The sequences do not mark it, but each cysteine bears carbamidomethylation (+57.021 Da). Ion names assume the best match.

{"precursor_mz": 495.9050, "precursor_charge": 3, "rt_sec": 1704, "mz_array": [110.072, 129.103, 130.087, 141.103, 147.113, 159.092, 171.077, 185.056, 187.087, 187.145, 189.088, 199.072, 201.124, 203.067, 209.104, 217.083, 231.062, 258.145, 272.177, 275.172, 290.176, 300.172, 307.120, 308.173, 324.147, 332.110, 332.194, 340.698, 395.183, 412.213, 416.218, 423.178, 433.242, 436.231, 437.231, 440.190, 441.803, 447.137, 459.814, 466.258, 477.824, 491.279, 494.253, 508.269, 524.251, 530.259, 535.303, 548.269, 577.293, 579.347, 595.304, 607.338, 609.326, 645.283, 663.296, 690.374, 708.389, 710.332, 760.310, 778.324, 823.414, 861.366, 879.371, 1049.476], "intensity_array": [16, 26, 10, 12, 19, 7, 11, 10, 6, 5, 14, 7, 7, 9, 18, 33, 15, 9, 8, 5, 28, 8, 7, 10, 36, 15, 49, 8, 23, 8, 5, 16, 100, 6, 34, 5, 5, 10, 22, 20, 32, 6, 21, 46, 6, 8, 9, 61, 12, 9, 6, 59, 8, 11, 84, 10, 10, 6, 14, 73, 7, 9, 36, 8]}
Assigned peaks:
y1 147.113
y2 275.172
y3 332.194
y4 433.242
y5 548.269
y6 663.296
y7 778.324
y8 879.371
y8^2 440.190
y10 1049.476
b2 300.172
b3 437.231
b4 508.269
b5 607.338
b6 708.389
b7 823.414
b7^2 412.213
y1-H2O 129.103
y1-NH3 130.087
y2-NH3 258.145
y4-NH3 416.218
y5-H2O 530.259
y6-H2O 645.283
y7-H2O 760.310
y8-H2O 861.366
b6-H2O 690.374
a2 272.177
a5 579.347
int TD-CO 189.088
int TD-H2O 199.072
int VT 201.124
int DD-CO 203.067
int HA 209.104
int TD 217.083
int DD 231.062
int HAV 308.173
int WH 324.147
int TDD 332.110
int WHA 395.183
int TDDD 447.137
int WHAV 494.253
imm(H) 110.072
imm(W) 159.092
Peptide candidates: {"LWHAVTDDDTGQK": "secure"}
Modifications: none | Elemental formula: C64H96N18O23 | Calculated monoisotopic mass: 1484.6896 Da | Precursor error: +2.4 ppm | Share of listed intensity explained: 80% | Protein match: Tectonin beta-propeller repeat-containing protein 2 (TECPR2, O15040) | Organism: Homo sapiens | Measured neutral mass: 1484.693 Da

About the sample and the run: Biological source: Homo sapiens. Method used for fragmentation: HCD.